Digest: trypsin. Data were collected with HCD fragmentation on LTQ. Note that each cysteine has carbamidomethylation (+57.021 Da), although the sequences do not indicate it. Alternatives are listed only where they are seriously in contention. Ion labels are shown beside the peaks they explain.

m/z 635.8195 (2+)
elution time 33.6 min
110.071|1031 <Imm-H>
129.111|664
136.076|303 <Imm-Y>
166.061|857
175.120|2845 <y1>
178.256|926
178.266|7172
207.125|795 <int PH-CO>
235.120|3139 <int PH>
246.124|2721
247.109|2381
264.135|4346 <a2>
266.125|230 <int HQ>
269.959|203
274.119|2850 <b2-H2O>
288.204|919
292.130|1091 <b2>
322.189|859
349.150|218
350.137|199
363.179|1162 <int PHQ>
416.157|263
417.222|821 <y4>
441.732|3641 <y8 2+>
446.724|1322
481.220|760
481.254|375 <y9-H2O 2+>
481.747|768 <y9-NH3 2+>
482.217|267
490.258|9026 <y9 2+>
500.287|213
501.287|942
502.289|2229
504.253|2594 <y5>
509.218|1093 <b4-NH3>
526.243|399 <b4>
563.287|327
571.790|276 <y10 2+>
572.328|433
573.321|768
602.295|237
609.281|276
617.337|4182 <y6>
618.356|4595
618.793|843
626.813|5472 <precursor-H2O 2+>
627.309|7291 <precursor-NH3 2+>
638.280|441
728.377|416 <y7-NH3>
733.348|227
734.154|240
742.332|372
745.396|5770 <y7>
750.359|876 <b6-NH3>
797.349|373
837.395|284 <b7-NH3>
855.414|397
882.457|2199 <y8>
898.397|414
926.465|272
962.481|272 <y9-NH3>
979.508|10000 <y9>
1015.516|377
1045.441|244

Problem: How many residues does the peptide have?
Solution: 11 residues long.

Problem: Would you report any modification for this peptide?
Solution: No, none.

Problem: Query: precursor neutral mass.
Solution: 1269.624 Da. Working: subtract the proton mass 1.00728 from the m/z, then multiply by 2.

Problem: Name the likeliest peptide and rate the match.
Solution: QYPHQLSGGQR [0.99]

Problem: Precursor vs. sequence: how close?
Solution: The calculated value is m/z 635.8180, and the resulting error is +2.4 ppm.

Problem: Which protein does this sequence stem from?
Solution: Probable peptide ABC transporter, ATP-binding protein (RHE_PE00093, Q2K087), residues 172 to 182.

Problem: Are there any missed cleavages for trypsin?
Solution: None were missed.